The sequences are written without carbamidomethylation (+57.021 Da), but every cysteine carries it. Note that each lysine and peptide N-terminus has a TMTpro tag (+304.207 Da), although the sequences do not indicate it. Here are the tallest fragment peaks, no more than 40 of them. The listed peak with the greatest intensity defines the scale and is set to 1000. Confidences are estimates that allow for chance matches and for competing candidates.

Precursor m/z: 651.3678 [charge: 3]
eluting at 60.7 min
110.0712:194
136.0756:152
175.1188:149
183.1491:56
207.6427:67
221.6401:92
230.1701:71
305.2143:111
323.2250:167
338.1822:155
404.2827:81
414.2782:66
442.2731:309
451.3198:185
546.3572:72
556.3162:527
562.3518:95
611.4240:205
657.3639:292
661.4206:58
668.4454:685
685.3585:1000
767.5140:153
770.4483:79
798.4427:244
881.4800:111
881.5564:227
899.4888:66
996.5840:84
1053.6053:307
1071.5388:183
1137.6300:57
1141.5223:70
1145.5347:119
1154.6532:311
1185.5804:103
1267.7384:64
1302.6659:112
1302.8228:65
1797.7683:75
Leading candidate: HNELTGDNVGPLILR
Conf.: 99%
Calculated monoisotopic mass: 1951.0812 Da
Explained intensity: 78%
Bonds covered: 11 of 14
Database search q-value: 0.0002
Stretches of unproven order: P11-L14
Ion assignments: 110.0712 -> imm. H | 175.1188 -> y1 | 221.6401 -> b1++ | 305.2143 -> intact tag | 414.2782 -> a1 | 442.2731 -> b1 | 556.3162 -> b2 | 611.4240 -> y5 | 657.3639 -> a3 | 668.4454 -> y6 | 685.3585 -> b3 | 767.5140 -> y7 | 770.4483 -> a4 | 798.4427 -> b4 | 881.4800 -> b5-H2O | 881.5564 -> y8 | 899.4888 -> b5 | 996.5840 -> y9 | 1053.6053 -> y10 | 1071.5388 -> b7 | 1137.6300 -> y11-NH3 | 1154.6532 -> y11 | 1185.5804 -> b8 | 1267.7384 -> y12

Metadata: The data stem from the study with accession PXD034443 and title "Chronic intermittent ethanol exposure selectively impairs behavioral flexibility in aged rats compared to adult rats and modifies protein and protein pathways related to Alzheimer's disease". The sample was taken from Rattus norvegicus. Proteolysis: trypsin. Instrument: Q Exactive HF.